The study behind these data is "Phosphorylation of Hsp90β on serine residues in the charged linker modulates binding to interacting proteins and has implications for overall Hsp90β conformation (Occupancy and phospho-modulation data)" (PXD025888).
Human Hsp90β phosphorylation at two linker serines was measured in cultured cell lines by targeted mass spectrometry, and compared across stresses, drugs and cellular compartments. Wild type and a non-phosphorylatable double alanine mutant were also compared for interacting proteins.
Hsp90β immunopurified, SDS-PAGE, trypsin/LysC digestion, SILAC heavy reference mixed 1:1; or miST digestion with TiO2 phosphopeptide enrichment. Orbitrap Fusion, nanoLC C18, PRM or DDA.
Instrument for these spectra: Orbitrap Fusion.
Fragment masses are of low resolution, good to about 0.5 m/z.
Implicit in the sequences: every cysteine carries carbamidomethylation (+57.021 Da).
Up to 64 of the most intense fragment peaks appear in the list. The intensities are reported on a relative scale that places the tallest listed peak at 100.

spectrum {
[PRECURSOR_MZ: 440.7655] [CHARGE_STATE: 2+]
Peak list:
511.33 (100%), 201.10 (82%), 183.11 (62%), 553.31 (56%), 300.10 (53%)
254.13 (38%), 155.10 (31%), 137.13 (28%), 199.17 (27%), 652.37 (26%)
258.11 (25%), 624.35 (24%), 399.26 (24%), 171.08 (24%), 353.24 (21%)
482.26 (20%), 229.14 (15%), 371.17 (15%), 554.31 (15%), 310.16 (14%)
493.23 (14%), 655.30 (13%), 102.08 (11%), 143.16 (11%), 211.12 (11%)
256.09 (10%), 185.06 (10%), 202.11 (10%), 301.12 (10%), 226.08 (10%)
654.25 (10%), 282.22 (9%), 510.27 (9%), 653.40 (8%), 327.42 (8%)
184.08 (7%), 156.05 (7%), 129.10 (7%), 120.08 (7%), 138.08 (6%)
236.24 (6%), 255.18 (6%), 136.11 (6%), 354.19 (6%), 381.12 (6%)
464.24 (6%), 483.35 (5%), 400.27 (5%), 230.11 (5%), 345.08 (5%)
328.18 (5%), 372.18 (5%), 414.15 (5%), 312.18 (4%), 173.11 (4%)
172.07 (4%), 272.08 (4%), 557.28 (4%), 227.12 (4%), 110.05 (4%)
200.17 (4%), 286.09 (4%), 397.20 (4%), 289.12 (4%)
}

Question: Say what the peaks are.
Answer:
- 155.10: y1+
- 254.13: y2+
- 353.24: y3+
- 482.26: y4+
- 553.31: y5+
- 652.37: y6+
- 229.14: b2+
- 328.18: b3+
- 399.26: b4+
- 137.13: y1-H2O+
- 236.24: y2-H2O+
- 464.24: y4-H2O+
- 211.12: b2-H2O+
- 310.16: b3-H2O+
- 381.12: b4-H2O+
- 510.27: b5-H2O+
- 102.08: a1+
- 201.10: a2+
- 300.10: a3+
- 371.17: a4+
- 354.19: y3+ isotope
- 400.27: b4+ isotope
- 483.35: y4+ isotope
- 554.31: y5+ isotope
- 653.40: y6+ isotope

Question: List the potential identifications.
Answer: EVVAEVVK[Label:13C(6)15N(2)]
Confidence in the match: 99%
Could also be: -

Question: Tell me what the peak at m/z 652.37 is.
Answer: m/z 652.37 represents y6+, namely the last 6 residues (VAEVVK), charge 1+.

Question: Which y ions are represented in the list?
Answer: y1, y2, y3, y4, y5 and y6.